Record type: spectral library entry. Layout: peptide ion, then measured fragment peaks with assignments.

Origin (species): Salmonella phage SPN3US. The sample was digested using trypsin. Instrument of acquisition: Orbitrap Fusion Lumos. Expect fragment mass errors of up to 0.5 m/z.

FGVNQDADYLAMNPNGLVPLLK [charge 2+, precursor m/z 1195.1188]
120.00 ... 7 / 129.08 ... 8 y1-H2O+ / 147.09 ... 8 y1+ / 183.19 ... 7 / 187.12 ... 7 b2-H2O+ / 205.11 ... 8 b2+ /
211.15 ... 19 / 212.04 ... 9 / 226.13 ... 6 / 230.14 ... 7 / 242.21 ... 7 / 243.14 ... 14 y2-NH3+ /
244.19 ... 8 / 260.15 ... 27 y2+ / 261.16 ... 6 / 269.16 ... 11 / 270.16 ... 7 / 294.19 ... 6 /
324.19 ... 17 / 341.16 ... 8 / 358.12 ... 11 / 365.19 ... 6 / 373.15 ... 12 y3+ / 382.24 ... 12 /
383.18 ... 8 / 390.17 ... 6 a4+ / 395.16 ... 7 / 398.19 ... 11 / 399.25 ... 9 / 401.16 ... 7 b4-NH3+ /
413.20 ... 6 / 418.18 ... 8 b4+ / 423.21 ... 7 / 429.19 ... 7 / 430.14 ... 9 / 453.24 ... 7 y4-NH3+ /
462.15 ... 6 / 464.19 ... 7 / 468.18 ... 6 / 470.28 ... 100 y4+ / 471.30 ... 31 y4+ M+1 / 479.16 ... 6 /
481.24 ... 9 / 496.18 ... 8 / 497.17 ... 7 / 510.14 ... 6 / 528.30 ... 7 b5-H2O+ / 529.21 ... 7 b5-NH3+ /
544.24 ... 9 / 546.24 ... 6 b5+ / 569.35 ... 10 y5+ / 578.25 ... 10 / 586.34 ... 6 / 595.22 ... 9 /
596.22 ... 6 / 627.24 ... 7 / 644.14 ... 8 b6-NH3+ / 698.23 ... 7 / 715.26 ... 9 b7-NH3+ / 780.35 ... 6 /
950.48 ... 17 y9+ / 951.51 ... 14 / 1064.55 ... 11 y10+ / 1266.63 ... 8 y12+
Match confidence: 99%

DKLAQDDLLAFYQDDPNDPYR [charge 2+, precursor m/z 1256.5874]
129.09 ... 10 / 158.22 ... 5 / 175.00 ... 16 y1+ / 211.03 ... 5 / 226.09 ... 7 b2-H2O+ / 242.19 ... 5 /
244.16 ... 15 b2+ / 329.12 ... 5 a3+ / 339.28 ... 22 b3-H2O+ / 340.30 ... 6 / 341.13 ... 10 / 342.28 ... 5 /
355.26 ... 5 / 357.20 ... 17 b3+ / 381.42 ... 5 / 386.01 ... 5 / 387.12 ... 5 / 400.14 ... 6 a4+ /
401.20 ... 6 / 411.22 ... 6 b4-NH3+ / 417.21 ... 6 y3-H2O+ / 418.27 ... 10 y3-NH3+ / 427.09 ... 6 / 429.13 ... 5 /
435.15 ... 100 y3+ / 436.16 ... 8 y3+ M+1 / 452.18 ... 12 / 456.13 ... 5 / 472.30 ... 5 / 486.88 ... 7 /
507.33 ... 6 / 525.08 ... 10 / 526.49 ... 4 / 535.20 ... 7 / 540.14 ... 6 / 551.25 ... 5 /
556.12 ... 5 b5+ / 569.19 ... 6 / 571.40 ... 10 / 633.72 ... 5 / 645.10 ... 5 / 654.56 ... 8 /
660.27 ... 5 / 671.44 ... 11 b6+ / 686.30 ... 5 / 723.40 ... 5 / 759.32 ... 5 / 761.34 ... 81 y6+ /
762.24 ... 11 y6+ M+1 / 771.28 ... 5 / 786.18 ... 11 b7+ / 848.06 ... 6 / 854.36 ... 5 / 876.34 ... 19 y7+ /
897.84 ... 6 / 934.45 ... 5 / 935.33 ... 5 / 952.66 ... 5 / 1009.46 ... 7 / 1012.40 ... 8 b9+ /
1014.71 ... 6 / 1119.46 ... 4 y9+ / 1238.56 ... 9 / 1247.58 ... 5 precursor-H2O++
Match confidence: 99%

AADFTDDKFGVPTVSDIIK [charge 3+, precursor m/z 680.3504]
115.15 ... 39 a2+ / 120.11 ... 38 imm(F) / 129.13 ... 33 y1-H2O+ / 130.23 ... 13 / 136.08 ... 11 / 143.13 ... 36 b2+ /
147.14 ... 27 y1+ / 171.14 ... 22 / 175.15 ... 10 / 181.09 ... 11 / 187.18 ... 12 y3++ / 199.18 ... 24 /
201.12 ... 9 / 235.15 ... 19 / 242.25 ... 16 / 243.22 ... 12 / 244.14 ... 12 / 258.15 ... 43 b3+ /
259.10 ... 16 / 260.19 ... 19 y2+ / 263.21 ... 11 / 280.20 ... 11 / 294.25 ... 14 / 316.27 ... 10 /
373.26 ... 17 y3+ / 374.21 ... 9 / 377.27 ... 12 / 385.17 ... 28 / 387.26 ... 9 / 415.24 ... 12 /
432.32 ... 10 / 437.01 ... 100 y8++ / 460.26 ... 10 / 461.28 ... 9 / 479.15 ... 10 / 482.26 ... 11 /
488.24 ... 13 y4+ or b5-H2O+ / 500.14 ... 47 / 501.19 ... 14 / 567.29 ... 13 / 575.29 ... 25 y5+ / 576.28 ... 9 y5+ M+1 /
585.31 ... 9 / 595.32 ... 13 / 607.23 ... 10 / 613.28 ... 19 / 662.32 ... 11 / 671.83 ... 17 /
674.44 ... 37 y6+ / 675.39 ... 14 y6+ M+1 / 716.35 ... 11 / 736.33 ... 10 b7+ / 763.35 ... 13 / 775.42 ... 43 y7+ /
776.43 ... 19 / 785.30 ... 12 / 854.54 ... 9 y8-H2O+ / 863.42 ... 16 / 872.50 ... 75 y8+ / 873.49 ... 44 y8+ M+1 /
998.42 ... 11 / 1006.45 ... 15 / 1068.39 ... 21 b10+ / 1069.44 ... 15 b10+ M+1
Match confidence: 99%

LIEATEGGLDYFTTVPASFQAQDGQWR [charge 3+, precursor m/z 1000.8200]
120.09 ... 87 imm(F) / 136.06 ... 60 imm(Y) / 141.16 ... 21 / 169.16 ... 34 / 175.11 ... 22 y1+ / 185.19 ... 14 /
199.19 ... 77 a2+ / 200.22 ... 15 / 227.20 ... 49 b2+ / 228.21 ... 12 / 231.15 ... 12 / 238.18 ... 14 /
256.13 ... 26 / 284.16 ... 15 / 314.17 ... 20 / 343.31 ... 12 y2-H2O+ / 356.24 ... 26 b3+ / 357.25 ... 13 /
361.27 ... 22 y2+ / 385.25 ... 13 / 395.28 ... 12 y6++ / 397.29 ... 13 / 415.30 ... 11 / 427.25 ... 20 b4+ /
472.21 ... 11 y3-NH3+ / 510.33 ... 14 b5-H2O+ / 527.27 ... 10 / 528.36 ... 17 b5+ / 529.35 ... 11 / 531.23 ... 17 /
544.32 ... 11 / 546.32 ... 100 y4+ / 547.32 ... 37 y4+ M+1 / 573.19 ... 12 / 639.32 ... 16 b6-H2O+ / 640.33 ... 15 /
644.29 ... 11 y5-NH3+ / 658.36 ... 11 / 661.35 ... 25 y5+ / 687.15 ... 16 / 696.03 ... 76 y12++ / 696.96 ... 17 /
771.43 ... 12 b8+ / 789.36 ... 32 y6+ / 790.29 ... 20 y6+ M+1 / 860.36 ... 52 y7+ / 861.31 ... 24 y7+ M+1 / 884.47 ... 11 b9+ /
918.39 ... 10 / 919.46 ... 11 / 936.42 ... 15 / 988.52 ... 26 y8+ / 989.49 ... 19 y8+ M+1 / 1037.54 ... 21 /
1049.55 ... 11 / 1135.53 ... 12 y9+ / 1136.52 ... 10 y9+ M+1 / 1162.62 ... 15 b11+ / 1163.60 ... 12 b11+ M+1 / 1222.54 ... 12 y10+ /
1223.64 ... 12 / 1390.57 ... 72 y12+ / 1391.58 ... 70 y12+ M+1 / 1392.58 ... 25
Match confidence: 99%